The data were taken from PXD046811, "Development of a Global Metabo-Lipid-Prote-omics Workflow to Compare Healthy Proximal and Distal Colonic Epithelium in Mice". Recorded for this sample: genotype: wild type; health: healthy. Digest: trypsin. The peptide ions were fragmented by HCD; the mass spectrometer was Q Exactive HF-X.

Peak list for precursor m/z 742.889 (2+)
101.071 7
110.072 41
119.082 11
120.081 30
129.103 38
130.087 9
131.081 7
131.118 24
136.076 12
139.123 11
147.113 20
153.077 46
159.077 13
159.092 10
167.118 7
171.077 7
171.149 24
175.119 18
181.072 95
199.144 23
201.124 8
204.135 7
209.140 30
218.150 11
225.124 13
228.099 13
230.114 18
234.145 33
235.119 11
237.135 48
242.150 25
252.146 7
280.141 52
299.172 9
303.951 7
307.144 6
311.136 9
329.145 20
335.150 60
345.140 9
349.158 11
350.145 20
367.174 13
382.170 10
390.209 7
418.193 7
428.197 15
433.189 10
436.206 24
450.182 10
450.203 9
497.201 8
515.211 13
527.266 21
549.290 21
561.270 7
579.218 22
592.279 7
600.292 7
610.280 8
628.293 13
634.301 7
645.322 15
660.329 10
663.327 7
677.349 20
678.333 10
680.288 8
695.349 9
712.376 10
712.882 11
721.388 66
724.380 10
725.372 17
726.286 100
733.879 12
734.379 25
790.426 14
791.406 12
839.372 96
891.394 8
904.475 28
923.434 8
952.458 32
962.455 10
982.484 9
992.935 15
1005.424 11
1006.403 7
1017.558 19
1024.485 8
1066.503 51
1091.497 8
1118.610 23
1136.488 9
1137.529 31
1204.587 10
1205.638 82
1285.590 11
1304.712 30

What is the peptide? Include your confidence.
(carb)-HVSTLNIQLSDSK, probability 0.90

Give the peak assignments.
* 147.11 = y1
* 234.15 = y2
* 436.21 = y4
* 549.29 = y5
* 677.35 = y6
* 790.43 = y7
* 904.48 = y8
* 1017.56 = y9
* 1118.61 = y10
* 1205.64 = y11
* 1304.71 = y12
* 181.07 = b1
* 280.14 = b2
* 367.17 = b3
* 695.35 = b6
* 129.10 = y1-H2O
* 130.09 = y1-NH3
* 418.19 = y4-H2O
* 791.41 = b7-NH3
* 153.08 = a1
* 252.15 = a2
* 733.88 = prec-H2O++
* 734.38 = prec-NH3++
* 101.07 = Q immonium
* 110.07 = H immonium

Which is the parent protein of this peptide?
Myosin-11 (Myh11, O08638), residues 1365 to 1377.